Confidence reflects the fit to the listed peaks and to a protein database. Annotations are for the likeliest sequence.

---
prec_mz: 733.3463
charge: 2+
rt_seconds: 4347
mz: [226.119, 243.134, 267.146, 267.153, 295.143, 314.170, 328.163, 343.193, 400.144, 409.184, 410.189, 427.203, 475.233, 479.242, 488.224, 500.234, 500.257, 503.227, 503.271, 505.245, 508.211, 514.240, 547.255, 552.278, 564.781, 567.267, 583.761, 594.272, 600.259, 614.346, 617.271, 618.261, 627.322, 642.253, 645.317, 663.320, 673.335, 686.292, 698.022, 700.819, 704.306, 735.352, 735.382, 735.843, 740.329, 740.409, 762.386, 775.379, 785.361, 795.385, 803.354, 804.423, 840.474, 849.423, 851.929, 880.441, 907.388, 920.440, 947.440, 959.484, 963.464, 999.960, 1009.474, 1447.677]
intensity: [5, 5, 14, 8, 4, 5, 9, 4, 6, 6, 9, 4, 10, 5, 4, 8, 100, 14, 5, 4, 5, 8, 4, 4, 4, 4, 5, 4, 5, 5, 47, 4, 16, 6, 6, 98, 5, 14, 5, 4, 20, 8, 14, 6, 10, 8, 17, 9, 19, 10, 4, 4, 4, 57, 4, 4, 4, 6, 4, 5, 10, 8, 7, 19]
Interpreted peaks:
* 267.15 = internal FF-CO
* 295.14 = internal FF
* 328.16 = a3
* 409.18 = internal FFN
* 475.23 = a4
* 500.26 = y4
* 503.23 = b4
* 547.26 = y9-NH3++
* 617.27 = b5
* 663.32 = y5
* 686.29 = b6-H2O
* 704.31 = b6
* 762.39 = y6
* 785.36 = b7-H2O
* 849.42 = y7
* 963.46 = y8
Best match: (pyro)-QPFFNSVYPNNR - fairly high, 90%
Chemical formula: C68H92N18O19
Theoretical neutral mass: 1464.6786 Da
Share of listed intensity explained: 59%
Backbone bonds with an ion: 5 of 11
Stretches of unproven order: Q1-F4, P9-R12

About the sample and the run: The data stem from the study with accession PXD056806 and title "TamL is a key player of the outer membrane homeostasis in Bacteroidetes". The analysed material came from Flavobacterium johnsoniae. Sample conditions: medium: CYE medium. The proteins underwent trypsin digestion. The experiment used timsTOF Pro as its mass spectrometer.